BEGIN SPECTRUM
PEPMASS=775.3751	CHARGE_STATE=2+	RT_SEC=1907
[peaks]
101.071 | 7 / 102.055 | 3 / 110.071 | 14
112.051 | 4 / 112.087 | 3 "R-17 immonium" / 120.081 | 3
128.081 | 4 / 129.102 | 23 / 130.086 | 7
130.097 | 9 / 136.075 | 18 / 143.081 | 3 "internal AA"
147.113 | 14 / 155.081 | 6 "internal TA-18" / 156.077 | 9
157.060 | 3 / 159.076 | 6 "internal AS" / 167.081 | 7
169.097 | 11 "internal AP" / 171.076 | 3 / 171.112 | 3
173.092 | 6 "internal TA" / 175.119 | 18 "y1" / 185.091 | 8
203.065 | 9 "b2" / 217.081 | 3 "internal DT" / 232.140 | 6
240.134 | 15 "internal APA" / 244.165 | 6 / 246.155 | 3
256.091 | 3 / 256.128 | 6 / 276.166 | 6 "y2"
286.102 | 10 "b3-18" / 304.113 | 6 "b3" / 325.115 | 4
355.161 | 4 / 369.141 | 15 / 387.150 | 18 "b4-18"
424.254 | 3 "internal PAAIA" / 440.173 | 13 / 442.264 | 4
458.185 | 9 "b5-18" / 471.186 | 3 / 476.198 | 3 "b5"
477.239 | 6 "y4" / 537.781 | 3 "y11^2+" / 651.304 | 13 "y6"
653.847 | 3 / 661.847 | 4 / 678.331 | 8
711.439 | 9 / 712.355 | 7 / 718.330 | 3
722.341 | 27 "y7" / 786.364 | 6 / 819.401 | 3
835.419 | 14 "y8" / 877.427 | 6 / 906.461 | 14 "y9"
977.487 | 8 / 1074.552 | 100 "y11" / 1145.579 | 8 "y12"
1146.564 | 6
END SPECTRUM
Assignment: SDTTAPAAIASSSNTR (99%)
Modified residues: none; Molecular formula: C61H104N20O27; Precursor error: -1.5 ppm; Intensity explained: 55%; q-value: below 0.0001; From protein: LD01527p (ssp3, Q9VJ35); Protein positions: 739-754; Observed mass: 1548.736 Da

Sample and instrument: The origin of the sample is Drosophila melanogaster. Digestion enzyme: trypsin. Acquisition: HCD on Q Exactive.